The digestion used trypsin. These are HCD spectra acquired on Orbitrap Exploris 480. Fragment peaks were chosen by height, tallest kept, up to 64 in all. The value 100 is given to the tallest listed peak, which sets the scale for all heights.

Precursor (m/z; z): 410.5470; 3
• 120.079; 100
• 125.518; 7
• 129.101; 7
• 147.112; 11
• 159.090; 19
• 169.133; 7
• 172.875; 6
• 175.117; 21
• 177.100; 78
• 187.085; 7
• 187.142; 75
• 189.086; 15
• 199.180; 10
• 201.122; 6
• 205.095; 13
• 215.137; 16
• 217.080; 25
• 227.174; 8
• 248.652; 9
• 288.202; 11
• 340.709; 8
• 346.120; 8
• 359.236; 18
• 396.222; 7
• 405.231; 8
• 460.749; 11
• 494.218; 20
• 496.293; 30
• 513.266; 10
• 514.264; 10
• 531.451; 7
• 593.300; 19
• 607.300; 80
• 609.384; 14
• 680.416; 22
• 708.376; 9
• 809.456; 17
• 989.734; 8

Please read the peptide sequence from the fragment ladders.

The precursor ion at m/z 410.5470 carries charge 3+, so its neutral mass is 1228.619 Da.

Starting from water plus a proton (19.018), the y series reads from the C-terminus:
y1 175.117: +156.099 = R
y2 288.202: +113.085 = L/I
y3 359.236: +71.034 = A
y4 496.293: +137.057 = H
y5 609.384: +113.091 = L/I
y6 680.416: +71.032 = A
y7 809.456: +129.040 = E
Between the last y ion and the whole peptide (MH+): 420.17 = a gap of unknown composition

So far the sequence reads [420.17 Da]EALHALR, with masses in place of the unread parts. I and L are not distinguished.

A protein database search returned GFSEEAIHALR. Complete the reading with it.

Gap 420.17 -> GFSE (420.164)
Total: 1228.620 Da calculated, 1228.619 Da from the precursor.

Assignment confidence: high, 99%
Annotated peaks: immonium F = 120.079; y1 = 175.117; a2 = 177.100; b2-H2O = 187.085; int. SE-CO = 189.086; b2 = 205.095; int. SE = 217.080; y4 2+ = 248.652; y2 = 288.202; y6 2+ = 340.709; int. SEE = 346.120; y3 = 359.236; y7-H2O 2+ = 396.222; y7 2+ = 405.231; y8-H2O 2+ = 460.749; y4 = 496.293; y9 2+ = 513.266; y5 = 609.384; y6 = 680.416; y7 = 809.456